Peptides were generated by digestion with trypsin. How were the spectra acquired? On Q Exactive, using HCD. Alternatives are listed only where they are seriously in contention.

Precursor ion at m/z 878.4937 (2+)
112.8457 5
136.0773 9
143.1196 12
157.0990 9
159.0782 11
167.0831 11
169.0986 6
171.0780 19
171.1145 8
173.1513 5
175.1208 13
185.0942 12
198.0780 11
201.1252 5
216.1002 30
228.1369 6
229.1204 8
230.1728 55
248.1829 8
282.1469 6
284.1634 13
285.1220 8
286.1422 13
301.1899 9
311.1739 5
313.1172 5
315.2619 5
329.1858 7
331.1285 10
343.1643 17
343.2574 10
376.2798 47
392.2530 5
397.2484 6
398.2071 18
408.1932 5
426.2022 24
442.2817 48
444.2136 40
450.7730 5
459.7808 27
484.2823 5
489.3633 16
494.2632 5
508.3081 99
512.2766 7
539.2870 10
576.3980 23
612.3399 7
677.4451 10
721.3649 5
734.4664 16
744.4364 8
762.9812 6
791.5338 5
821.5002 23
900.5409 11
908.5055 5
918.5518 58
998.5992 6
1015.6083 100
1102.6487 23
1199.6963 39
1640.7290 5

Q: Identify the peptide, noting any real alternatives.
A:
#1 TGGLDLPSPPSGTSLK[+229.1629], 99%

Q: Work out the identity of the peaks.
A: 376.2798: y(1), 489.3633: y(2), 576.3980: y(3), 677.4451: y(4), 734.4664: y(5), 821.5002: y(6), 918.5518: y(7), 1015.6083: y(8), 508.3081: y(8)²⁺, 1102.6487: y(9), 1199.6963: y(10), 159.0782: b(2), 216.1002: b(3), 329.1858: b(4), 444.2136: b(5), 900.5409: y(7)-H2O, 311.1739: b(4)-H2O, 426.2022: b(5)-H2O, 539.2870: b(6)-H2O, 301.1899: a(4), 143.1196: GL-CO internal, 157.0990: PS-CO internal, 167.0831: PS-H2O internal, 171.1145: GL internal, 185.0942: PS internal, 201.1252: SL internal, 228.1369: GGL internal, 229.1204: LD internal, 282.1469: PSP internal, 286.1422: GLD internal, 343.1643: GGLD internal, 230.1728: whole tag

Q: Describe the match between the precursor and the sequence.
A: Theory gives m/z 878.4881; the error is then +6.3 ppm.

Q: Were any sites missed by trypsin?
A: Zero missed sites.

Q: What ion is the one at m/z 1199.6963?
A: Peak m/z 1199.6963 -> y(10): the last 10 residues (PSPPSGTSLK), charge 1+.

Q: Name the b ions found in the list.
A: b2, b3, b4 and b5.